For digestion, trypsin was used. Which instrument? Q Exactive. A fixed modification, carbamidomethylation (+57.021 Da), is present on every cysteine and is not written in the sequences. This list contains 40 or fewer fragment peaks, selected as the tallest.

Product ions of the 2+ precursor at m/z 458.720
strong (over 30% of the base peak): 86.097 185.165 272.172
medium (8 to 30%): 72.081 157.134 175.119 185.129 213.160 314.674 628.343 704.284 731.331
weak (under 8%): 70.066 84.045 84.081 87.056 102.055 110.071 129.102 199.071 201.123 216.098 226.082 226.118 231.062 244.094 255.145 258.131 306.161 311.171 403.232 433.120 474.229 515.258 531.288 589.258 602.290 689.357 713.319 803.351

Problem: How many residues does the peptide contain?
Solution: Residues: 8.

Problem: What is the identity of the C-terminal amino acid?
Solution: Arginine (R).

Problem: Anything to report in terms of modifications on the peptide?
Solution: Modifications to report: none.

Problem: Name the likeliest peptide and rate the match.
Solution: {"LVDDSDPR": "99%"}

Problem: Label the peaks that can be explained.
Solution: y2 = 272.17, L/I immonium = 86.10, a2 = 185.17, y6 = 704.28, V immonium = 72.08, b2 = 213.16, y1 = 175.12, P immonium = 70.07, y2-NH3 = 255.15, y7 = 803.35, y5 = 589.26, y4 = 474.23, int. DD = 231.06, int. DDSD = 433.12